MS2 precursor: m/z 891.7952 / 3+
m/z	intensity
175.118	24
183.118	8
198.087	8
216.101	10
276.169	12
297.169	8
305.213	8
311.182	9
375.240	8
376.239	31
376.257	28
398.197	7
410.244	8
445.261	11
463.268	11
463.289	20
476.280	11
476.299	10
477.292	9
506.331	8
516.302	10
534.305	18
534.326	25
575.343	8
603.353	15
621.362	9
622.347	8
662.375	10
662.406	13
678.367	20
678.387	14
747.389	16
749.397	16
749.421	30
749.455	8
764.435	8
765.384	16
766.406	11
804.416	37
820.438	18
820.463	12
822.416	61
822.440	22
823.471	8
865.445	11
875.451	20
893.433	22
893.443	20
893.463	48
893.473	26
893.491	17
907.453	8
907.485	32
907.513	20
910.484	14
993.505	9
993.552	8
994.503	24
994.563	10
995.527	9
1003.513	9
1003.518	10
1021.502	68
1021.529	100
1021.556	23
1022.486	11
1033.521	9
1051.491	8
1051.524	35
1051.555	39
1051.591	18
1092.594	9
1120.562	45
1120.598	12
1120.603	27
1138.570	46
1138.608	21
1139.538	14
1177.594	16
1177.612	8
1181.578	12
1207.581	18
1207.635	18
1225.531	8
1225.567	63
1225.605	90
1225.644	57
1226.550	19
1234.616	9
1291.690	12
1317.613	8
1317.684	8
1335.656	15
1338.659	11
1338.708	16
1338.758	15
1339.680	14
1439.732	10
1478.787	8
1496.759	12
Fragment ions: y1 +R 175.12, y2 +T 276.17, y3 +V 375.24, y4 +T 476.28, y5 +V 575.34, y6 +S 662.38, y7 +S 749.42, y8 +A 820.46, y9 +S 907.49, y10 +S 994.50, y11 +G 1051.52, y12 +S 1138.57, y13 +S 1225.61, y14 +I 1338.71, y15 +T 1439.73, y16 +G 1496.76, b1 +[+304.2054]-A 376.26, b2 +S 463.29, b3 +A 534.33, b4 +S 621.36, b5 +G 678.37, b7 +SG 822.42, b8 +A 893.46, b9 +Q 1021.53, b10 +V 1120.60, b11 +G 1177.61, b12 +G 1234.62, b13 +T 1335.66, y11-H2O 1033.52, y12-H2O 1120.56, y13-H2O 1207.58, b3-H2O 516.30, b6-H2O 747.39, b7-H2O 804.42, b8-H2O 875.45, b9-H2O 1003.51, b13-H2O 1317.68, a3 506.33, a10 1092.59, intact tag 305.21
Top hit: [+304.2054]-ASASGSGAQVGGTISSGSSASSVTVTR
Match probability: 0.99
Calculated monoisotopic mass: 2672.3520 Da
Precursor error: +4.4 ppm
Source protein: Lamin A/C (LMNA, A0ABI7X8J7)
Observed mass: 2672.364 Da
Residues whose order the peaks leave open: S6-G7

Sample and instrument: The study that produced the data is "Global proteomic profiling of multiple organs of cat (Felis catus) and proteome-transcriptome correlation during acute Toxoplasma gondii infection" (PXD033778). In terms of species, the sample is from Felis catus. Experimental condition: time: 7 days post-infection. Enzyme used for proteolysis: trypsin. The instrument used was TripleTOF 5600.